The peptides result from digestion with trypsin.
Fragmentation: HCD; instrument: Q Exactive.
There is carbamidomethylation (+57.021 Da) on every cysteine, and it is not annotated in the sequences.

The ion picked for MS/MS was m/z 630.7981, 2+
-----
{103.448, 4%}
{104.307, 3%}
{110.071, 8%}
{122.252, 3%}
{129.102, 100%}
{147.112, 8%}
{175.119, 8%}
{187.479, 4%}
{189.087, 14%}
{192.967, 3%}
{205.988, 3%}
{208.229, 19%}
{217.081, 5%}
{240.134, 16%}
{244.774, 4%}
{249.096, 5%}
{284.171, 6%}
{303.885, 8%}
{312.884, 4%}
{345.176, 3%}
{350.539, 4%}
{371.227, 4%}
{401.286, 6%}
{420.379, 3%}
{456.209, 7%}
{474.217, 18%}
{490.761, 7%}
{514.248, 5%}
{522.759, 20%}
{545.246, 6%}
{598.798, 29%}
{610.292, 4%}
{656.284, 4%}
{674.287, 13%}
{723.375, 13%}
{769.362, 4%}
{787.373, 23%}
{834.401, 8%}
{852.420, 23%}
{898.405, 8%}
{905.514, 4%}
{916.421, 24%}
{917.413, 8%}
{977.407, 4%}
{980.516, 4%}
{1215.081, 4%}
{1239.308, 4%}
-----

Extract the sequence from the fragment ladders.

The 2+ precursor at m/z 630.7981 corresponds to a neutral mass of 1259.582 Da.

Stepping through the y ions from the C-terminus, beginning from water plus a proton (19.018):
y1 147.112: +128.094 = K
y2 284.171: +137.059 = H
y4 545.246: +261.075 = a gap, perhaps C(+57.02) + T, or M(+15.99) + N
y5 674.287: +129.041 = E
y6 787.373: +113.086 = L/I
y7 916.421: +129.048 = E
Interval from the last y ion to the full peptide (MH+): 344.17 = an open gap

b series, N-terminal end first, starting from the mass of a proton (1.007):
b2 217.081: +216.074 = a gap, perhaps D + T, or E + S
b3 345.176: +128.095 = K
b4 474.217: +129.041 = E

Combined: {216.074}KELE{261.075}HK. These steps give only the mass of each gap. Read L as L or I.

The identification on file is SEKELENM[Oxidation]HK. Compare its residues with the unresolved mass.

The gap of 216.074 is SE, calculated 216.075.
The gap of 261.075 is NM[Oxidation], calculated 261.078.
Peptide mass: 1259.582 Da (calculated).

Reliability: 99%
Peak labels: Imm-H at 110.071, y1-H2O at 129.102, y1 at 147.112, a2 at 189.087, b2 at 217.081, y2 at 284.171, b3 at 345.176, internal-KEL at 371.227, b4-H2O at 456.209, b4 at 474.217, y8-CH4SO^2+ at 490.761, y8-NH3^2+ at 514.248, y8^2+ at 522.759, y4 at 545.246, p-CH4SO^2+ at 598.798, y5-CH4SO at 610.292, y5-H2O at 656.284, y5 at 674.287, y6-CH4SO at 723.375, y6-H2O at 769.362, y6 at 787.373, y7-CH4SO at 852.420, y7-H2O at 898.405, y7 at 916.421, y8-CH4SO at 980.516